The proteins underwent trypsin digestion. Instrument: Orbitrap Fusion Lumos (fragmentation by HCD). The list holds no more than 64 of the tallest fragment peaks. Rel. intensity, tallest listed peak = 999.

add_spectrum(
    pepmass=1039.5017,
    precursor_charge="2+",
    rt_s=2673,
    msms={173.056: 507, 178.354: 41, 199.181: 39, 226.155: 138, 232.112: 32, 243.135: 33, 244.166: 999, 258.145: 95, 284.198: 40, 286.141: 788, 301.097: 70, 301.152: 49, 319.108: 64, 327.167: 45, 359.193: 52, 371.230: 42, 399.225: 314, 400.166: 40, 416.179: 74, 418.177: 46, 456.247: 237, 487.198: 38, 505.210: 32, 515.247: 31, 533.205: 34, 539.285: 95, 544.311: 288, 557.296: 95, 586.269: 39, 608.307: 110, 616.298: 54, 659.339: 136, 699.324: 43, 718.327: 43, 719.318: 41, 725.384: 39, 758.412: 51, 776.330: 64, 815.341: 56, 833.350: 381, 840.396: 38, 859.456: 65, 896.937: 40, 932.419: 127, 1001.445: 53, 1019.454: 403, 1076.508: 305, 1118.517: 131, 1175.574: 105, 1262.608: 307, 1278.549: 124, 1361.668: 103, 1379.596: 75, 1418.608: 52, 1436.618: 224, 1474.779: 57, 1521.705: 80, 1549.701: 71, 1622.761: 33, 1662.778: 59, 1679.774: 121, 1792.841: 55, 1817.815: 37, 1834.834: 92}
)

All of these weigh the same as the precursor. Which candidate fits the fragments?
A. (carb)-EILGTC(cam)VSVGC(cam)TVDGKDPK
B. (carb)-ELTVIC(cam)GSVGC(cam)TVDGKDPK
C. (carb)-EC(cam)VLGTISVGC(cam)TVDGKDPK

A

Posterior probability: 90%
Assigned peaks: 173.056 -> b1, 226.155 -> y2-H2O, 244.166 -> y2, 258.145 -> a2, 284.198 -> int ILG, 286.141 -> b2, 301.097 -> int GTC(cam)-H2O, 301.152 -> int DGK, 319.108 -> int GTC(cam), 359.193 -> y3, 371.230 -> a3, 399.225 -> b3, 416.179 -> int DGKD, 418.177 -> int GTC(cam)V, 456.247 -> b4, 539.285 -> b5-H2O, 544.311 -> y5, 557.296 -> b5, 659.339 -> y6, 758.412 -> y7, 840.396 -> y16++, 859.456 -> y8, 896.937 -> y17++, 1076.508 -> y10, 1175.574 -> y11, 1262.608 -> y12, 1361.668 -> y13, 1521.705 -> y14, 1622.761 -> y15, 1679.774 -> y16, 1817.815 -> b17-NH3, 1834.834 -> b17